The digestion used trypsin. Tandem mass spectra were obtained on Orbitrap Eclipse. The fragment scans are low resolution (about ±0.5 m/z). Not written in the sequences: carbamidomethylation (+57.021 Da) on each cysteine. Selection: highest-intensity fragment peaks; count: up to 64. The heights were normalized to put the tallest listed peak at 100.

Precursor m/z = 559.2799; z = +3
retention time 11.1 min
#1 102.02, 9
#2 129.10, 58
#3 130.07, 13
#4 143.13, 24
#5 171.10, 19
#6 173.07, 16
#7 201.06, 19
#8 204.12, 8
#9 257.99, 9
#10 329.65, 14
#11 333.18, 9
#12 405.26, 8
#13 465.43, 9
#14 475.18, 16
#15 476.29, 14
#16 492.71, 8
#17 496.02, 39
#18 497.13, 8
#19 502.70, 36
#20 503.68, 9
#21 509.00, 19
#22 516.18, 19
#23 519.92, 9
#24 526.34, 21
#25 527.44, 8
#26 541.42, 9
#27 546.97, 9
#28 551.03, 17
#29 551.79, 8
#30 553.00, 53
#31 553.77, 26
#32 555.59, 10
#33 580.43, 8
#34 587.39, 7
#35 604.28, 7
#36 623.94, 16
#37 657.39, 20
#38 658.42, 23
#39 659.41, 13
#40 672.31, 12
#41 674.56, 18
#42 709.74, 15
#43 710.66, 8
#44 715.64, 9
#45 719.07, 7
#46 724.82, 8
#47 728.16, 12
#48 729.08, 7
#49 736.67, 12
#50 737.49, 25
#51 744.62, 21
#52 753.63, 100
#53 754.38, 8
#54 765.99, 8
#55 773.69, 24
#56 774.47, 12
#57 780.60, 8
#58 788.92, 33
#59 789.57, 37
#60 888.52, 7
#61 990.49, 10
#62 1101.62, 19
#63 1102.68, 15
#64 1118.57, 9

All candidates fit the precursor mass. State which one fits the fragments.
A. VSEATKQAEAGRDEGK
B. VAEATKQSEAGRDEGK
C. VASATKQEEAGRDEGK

Answer: C
Compare the matched b and y ions: 7 for A, 10 for B and 16 for C.

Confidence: very high, 99%
Annotation: 204.12 = y2 | 333.18 = y3 | 604.28 = y5 | 990.49 = y9 | 496.02 = y9²⁺ | 1118.57 = y10 | 623.94 = y11²⁺ | 674.56 = y12²⁺ | 709.74 = y13²⁺ | 753.63 = y14²⁺ | 502.70 = y14³⁺ | 788.92 = y15²⁺ | 171.10 = b2 | 257.99 = b3 | 672.31 = b13²⁺ | 129.10 = y1-H2O | 587.39 = y5-NH3 | 143.13 = a2 | 658.42 = a7